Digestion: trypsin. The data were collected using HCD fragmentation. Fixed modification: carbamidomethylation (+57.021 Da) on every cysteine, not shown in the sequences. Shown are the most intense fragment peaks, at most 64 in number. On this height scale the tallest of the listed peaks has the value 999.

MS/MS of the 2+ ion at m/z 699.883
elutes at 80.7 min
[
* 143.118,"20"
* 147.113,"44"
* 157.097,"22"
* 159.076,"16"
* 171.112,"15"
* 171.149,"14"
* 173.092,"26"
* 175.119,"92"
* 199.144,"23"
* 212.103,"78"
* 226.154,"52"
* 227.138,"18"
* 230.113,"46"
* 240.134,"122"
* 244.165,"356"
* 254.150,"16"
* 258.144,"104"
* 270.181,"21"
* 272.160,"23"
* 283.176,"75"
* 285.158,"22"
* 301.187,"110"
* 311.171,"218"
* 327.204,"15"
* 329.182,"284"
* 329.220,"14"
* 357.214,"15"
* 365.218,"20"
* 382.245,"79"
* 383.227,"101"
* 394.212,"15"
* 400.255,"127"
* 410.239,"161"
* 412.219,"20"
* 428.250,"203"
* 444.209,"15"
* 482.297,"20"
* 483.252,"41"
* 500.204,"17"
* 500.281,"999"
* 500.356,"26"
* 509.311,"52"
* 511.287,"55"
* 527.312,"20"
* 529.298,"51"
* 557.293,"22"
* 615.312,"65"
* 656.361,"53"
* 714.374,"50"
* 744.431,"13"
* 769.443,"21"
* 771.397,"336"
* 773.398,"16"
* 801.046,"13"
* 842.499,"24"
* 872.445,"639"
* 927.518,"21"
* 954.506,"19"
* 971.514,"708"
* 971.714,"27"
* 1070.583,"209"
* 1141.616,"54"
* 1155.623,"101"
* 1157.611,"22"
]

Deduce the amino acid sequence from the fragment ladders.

The precursor, m/z 699.883 with charge state 2+, has neutral mass 1397.751 Da.

y fragments, read from the C-terminus, starting with one water and one proton (19.018):
y1 175.119: +156.101 = R
y? 500.281: +325.162 = unidentified residues
y? 615.312: +115.031 = D
y? 714.374: +99.062 = V
y? 771.397: +57.023 = G
y? 872.445: +101.048 = T
y? 971.514: +99.069 = V
y? 1070.583: +99.069 = V
y? 1141.616: +71.033 = A
Intact peptide (MH+) less the final y ion: 257.14 = possibly E + K, or R + T (order not shown)

Here is the b series, read from the N-terminus and starting from a proton (1.007):
b? 157.097: +156.090 = possibly R, or G + V (order not shown)
b? 258.144: +101.047 = T
b? 329.182: +71.038 = A
b? 428.250: +99.068 = V
b? 527.312: +99.062 = V

What the steps support is [gap 156.090]TAVVTGVD[gap 325.162]R; they leave the rest open.

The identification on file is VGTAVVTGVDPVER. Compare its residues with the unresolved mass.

156.090: VG, 156.090 by calculation
325.162: PVE, 325.164 by calculation
Total: 1397.751 Da calculated, 1397.751 Da from the precursor.

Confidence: 99%
Ion assignments:
143.118 → int(AV-CO)
157.097 → b2
159.076 → int(GT)
171.112 → int(AV)
171.149 → int(VV-CO)
173.092 → int(TA)
175.119 → y1
199.144 → int(VV)
212.103 → int(GTA-H2O)
230.113 → int(GTA)
240.134 → b3-H2O
254.150 → int(TAV-H2O)
258.144 → b3
270.181 → int(AVV)
272.160 → int(TAV)
301.187 → a4
311.171 → b4-H2O
329.182 → b4
357.214 → int(VVTG)
400.255 → a5
410.239 → b5-H2O
428.250 → b5
483.252 → y4-NH3
500.281 → y4
509.311 → b6-H2O
527.312 → b6
615.312 → y5
714.374 → y6
771.397 → y7
872.445 → y8
971.514 → y9
1070.583 → y10
1141.616 → y11
Probable co-eluting peptide: KGEELVITGIDPK, 2+, precursor 699.90. Ions: y1 147.113, y2 244.165, b4 444.209, y5 529.298, b5 557.293, b6 656.361, b7 769.443, y8 842.499, b9 927.518, b11 1155.623